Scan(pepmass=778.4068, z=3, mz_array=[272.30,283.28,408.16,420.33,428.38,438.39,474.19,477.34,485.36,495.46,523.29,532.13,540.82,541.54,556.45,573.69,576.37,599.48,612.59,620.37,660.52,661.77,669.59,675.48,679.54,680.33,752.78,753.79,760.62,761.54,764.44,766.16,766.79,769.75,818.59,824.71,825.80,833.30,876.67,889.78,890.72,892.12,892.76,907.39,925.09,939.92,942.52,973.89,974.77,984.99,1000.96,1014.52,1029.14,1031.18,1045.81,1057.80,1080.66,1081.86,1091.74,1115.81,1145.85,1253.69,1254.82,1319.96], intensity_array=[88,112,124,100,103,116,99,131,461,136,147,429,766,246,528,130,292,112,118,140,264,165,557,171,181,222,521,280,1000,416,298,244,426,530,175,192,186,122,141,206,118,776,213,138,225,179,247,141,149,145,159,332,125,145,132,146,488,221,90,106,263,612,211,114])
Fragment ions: 428.38 = y4 | 485.36 = y5 +G | 556.45 = y6 +A | 669.59 = y7 +I | 1080.66 = y12 | 540.82 = y12^2 | 576.37 = y13^2 +A | 1319.96 = y15 +PA | 660.52 = y15^2 | 752.78 = y16^2 +K(+57.02) | 818.59 = y17^2 +M | 892.12 = y18^2 +F | 984.99 = y20^2 +SV | 1014.52 = b9 | 1253.69 = b12 +PAA | 833.30 = b17^2 | 889.78 = b18^2 +I | 925.09 = b19^2 +A | 680.33 = b7-18 | 523.29 = a6 | 1254.82 = b12 iso1
Possible peptides:
  YGSGSVFMK(+57.02)PAAPGTGVIAGGPVR - highly likely, 85%
Mods: carbamidomethylation on K9; Elemental formula: C104H165N29O30S; Calculated mass: 2332.1998 Da; Precursor mass error: -0.5 ppm; Matched intensity: 45%; Backbone bonds with an ion: 11 of 23; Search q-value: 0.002; Species: Staphylococcus aureus; Precursor neutral mass: 2332.199 Da; Order not fixed by the main ion series: Y1-G4, S5-V6, P10-A11, P13-V17, G21-R24

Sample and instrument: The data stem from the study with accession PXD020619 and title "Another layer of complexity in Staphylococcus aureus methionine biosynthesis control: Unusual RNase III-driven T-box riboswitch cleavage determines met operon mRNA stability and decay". The sample originates from Staphylococcus aureus subsp. aureus str. Newman. Recorded for this sample: strain: Newman; material: cells; medium: chemically defined medium without methionine; treatment: methionine addition after methionine deprivation; dose: 10 mM methionine. The proteins had been digested by trypsin. Fragment tolerance: 0.5 m/z.